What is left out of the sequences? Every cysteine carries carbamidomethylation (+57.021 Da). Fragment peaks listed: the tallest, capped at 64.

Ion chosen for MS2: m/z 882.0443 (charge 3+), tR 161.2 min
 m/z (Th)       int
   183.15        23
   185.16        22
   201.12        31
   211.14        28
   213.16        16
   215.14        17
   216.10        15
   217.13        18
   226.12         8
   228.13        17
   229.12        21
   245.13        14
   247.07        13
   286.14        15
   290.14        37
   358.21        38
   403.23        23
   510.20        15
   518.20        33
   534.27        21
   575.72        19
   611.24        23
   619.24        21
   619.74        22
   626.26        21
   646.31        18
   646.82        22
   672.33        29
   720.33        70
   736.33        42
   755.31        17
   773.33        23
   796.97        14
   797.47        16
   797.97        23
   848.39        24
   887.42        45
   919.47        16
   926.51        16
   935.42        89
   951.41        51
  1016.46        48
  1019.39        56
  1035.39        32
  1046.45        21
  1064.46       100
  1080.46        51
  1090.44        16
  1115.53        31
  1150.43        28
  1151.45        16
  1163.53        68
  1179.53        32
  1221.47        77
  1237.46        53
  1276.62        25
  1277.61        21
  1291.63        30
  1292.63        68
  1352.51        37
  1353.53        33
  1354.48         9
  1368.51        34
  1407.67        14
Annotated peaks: 290.14: y2 | 403.23: y3 | 534.27: y4 | 720.33: y6 | 848.39: y7 | 935.42: y8 | 1064.46: y9 | 1163.53: y10 | 1276.62: y11 | 626.26: b5 | 773.33: b6 | 1019.39: b8 | 510.20: b8++ | 1150.43: b9 | 575.72: b9++ | 1221.47: b10 | 611.24: b10++ | 1368.51: b11 | 1046.45: y9-H2O | 755.31: b6-H2O | 215.14: a2 | 185.16: internal LV-CO | 201.12: internal VE-CO | 213.16: internal LV | 216.10: internal SQ | 217.13: internal MI-CO | 229.12: internal VE | 245.13: internal MI | 247.07: internal DM
Top hit: ELHDMFMDMAM(ox)LVESQGEMIDR
Assignment confidence: 90%
Runners-up: ELHDMFMDM(ox)AMLVESQGEMIDR [5%]
Modifications: oxidation on M11
Chemical formula: C109H174N28O38S5
Mass error: -1.4 ppm
Source protein: Syntaxin-1A (Stx1a, O35526)
Position in protein: 211-232
Species: Mus musculus
Precursor neutral mass: 2643.111 Da
Residues the ladder does not order: E1-M5, M7-D8, G17-E18, D21-R22

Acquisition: In terms of species, the sample is from Mus musculus. Sample details: material: whole brain; genotype: microglia-specific Grb2 knockout (Cx3cr1-Cre Grb2 fl/fl); health: hydrocephalus. Digestion: trypsin. How were the spectra acquired? On Q Exactive Plus, using HCD.